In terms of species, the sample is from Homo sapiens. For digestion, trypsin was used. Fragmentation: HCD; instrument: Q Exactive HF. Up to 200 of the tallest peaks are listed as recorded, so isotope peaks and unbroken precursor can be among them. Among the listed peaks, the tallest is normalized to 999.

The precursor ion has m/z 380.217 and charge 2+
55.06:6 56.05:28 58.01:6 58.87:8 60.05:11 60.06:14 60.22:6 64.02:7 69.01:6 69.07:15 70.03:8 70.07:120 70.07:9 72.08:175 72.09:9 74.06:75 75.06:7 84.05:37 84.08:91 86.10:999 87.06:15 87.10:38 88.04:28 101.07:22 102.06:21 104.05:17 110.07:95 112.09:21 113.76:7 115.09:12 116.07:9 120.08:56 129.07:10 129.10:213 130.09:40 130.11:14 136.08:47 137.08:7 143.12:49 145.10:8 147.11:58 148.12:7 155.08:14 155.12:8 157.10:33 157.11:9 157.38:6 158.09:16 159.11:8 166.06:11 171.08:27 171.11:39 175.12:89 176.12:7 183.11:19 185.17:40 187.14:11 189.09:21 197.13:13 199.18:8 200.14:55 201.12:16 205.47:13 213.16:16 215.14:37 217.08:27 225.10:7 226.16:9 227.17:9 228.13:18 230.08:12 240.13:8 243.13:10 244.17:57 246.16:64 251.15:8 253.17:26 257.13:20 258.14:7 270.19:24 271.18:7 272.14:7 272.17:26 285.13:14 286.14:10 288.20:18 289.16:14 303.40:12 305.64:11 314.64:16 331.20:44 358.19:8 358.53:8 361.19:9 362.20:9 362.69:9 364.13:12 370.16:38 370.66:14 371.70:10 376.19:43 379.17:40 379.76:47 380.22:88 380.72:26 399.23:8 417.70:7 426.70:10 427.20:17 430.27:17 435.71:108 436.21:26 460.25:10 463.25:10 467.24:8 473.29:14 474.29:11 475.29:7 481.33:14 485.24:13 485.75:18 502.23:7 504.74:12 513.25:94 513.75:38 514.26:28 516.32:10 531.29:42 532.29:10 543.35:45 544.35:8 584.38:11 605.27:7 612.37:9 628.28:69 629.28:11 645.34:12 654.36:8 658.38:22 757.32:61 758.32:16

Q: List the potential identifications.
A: TDLVSPK
Confidence in the match: 0.99

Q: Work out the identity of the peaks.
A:
60.05	S immonium
70.07	P immonium
72.08	V immonium
74.06	a1
84.08	K-NH3 immonium
86.10	L/I immonium
87.10	L/I immonium isotope
88.04	D immonium
129.10	y1-H2O
130.09	y1-NH3
130.11	y1-H2O isotope
147.11	y1
148.12	y1 isotope
185.17	int LV-CO
189.09	a2
213.16	int LV
217.08	b2
226.16	y2-H2O
244.17	y2
331.20	y3
371.70	p-NH3^2
380.22	p^2
380.72	p^2 isotope
430.27	y4
543.35	y5
658.38	y6

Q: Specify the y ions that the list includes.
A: y1, y2, y3, y4, y5 and y6.